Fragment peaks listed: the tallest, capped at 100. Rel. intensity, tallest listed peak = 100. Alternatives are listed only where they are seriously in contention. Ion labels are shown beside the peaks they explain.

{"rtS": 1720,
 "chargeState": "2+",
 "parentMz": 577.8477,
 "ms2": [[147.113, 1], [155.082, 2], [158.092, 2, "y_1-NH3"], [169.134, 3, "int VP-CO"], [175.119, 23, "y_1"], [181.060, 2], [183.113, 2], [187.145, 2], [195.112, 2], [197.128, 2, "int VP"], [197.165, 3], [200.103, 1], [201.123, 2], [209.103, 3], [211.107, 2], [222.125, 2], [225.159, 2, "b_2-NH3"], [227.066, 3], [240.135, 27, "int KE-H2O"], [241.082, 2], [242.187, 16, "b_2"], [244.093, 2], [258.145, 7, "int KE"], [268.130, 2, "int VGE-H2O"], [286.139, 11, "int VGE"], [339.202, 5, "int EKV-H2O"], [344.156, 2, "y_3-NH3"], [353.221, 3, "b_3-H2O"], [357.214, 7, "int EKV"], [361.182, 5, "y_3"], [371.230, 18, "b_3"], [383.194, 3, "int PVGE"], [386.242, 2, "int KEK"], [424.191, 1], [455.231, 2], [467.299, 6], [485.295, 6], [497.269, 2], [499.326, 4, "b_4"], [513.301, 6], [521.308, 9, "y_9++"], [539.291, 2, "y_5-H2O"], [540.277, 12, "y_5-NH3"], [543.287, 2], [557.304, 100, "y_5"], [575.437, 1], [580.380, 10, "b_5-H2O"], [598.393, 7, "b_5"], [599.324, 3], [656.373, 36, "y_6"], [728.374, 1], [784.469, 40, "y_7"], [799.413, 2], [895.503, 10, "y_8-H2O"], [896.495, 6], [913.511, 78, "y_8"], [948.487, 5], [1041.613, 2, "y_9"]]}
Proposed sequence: LKEKVPVGER
Confidence in the match: firm, 99%
Formula: C51H91N15O15 | Calculated mass: 1153.6819 Da | Precursor error: -0.9 ppm | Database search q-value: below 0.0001 | From protein: Haptoglobin (LOC100067869, F6XWM5) | Location: 212-221 | Organism: Equus caballus | Residues whose order the peaks leave open: P6-V7, G8-E9

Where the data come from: The biological source of the sample is Equus caballus. The digestion used trypsin. Note that fragmentation was by HCD.